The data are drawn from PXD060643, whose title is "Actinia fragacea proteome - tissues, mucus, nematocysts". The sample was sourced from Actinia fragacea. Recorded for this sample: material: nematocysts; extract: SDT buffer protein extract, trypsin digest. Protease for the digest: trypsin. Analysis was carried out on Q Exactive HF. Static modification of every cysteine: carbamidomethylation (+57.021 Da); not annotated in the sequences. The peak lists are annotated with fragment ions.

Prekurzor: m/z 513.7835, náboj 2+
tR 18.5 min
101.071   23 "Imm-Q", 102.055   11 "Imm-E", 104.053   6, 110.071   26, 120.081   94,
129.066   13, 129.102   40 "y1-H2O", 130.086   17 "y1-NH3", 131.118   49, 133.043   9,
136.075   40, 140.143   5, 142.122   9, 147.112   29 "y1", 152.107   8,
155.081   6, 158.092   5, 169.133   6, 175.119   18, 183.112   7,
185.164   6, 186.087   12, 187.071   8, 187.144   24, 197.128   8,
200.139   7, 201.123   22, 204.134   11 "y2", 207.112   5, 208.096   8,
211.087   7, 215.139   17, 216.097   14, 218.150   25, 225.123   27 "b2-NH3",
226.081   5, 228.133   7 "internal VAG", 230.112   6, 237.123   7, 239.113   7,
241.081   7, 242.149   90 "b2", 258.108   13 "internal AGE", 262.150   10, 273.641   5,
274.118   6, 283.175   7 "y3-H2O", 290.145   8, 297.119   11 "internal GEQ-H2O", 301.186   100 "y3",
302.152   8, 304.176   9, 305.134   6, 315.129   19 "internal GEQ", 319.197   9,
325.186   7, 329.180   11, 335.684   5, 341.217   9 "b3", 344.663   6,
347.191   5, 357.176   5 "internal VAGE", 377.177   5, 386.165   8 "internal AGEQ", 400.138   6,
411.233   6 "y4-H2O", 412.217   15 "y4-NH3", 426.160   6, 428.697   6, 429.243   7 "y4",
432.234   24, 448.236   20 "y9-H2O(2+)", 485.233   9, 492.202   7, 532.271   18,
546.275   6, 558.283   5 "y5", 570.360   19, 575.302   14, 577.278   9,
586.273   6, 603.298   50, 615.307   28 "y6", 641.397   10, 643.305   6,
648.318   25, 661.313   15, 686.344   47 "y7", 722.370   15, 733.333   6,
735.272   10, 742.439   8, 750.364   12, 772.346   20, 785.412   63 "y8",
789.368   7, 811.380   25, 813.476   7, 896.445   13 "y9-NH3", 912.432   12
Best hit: LQVAGEQPGK
Reliability: confident
PTMs: none
Elemental formula: C44H75N13O15
Share of listed intensity explained: 40%
Observed mass: 1025.552 Da
Order not fixed by the main ion series: L1-Q2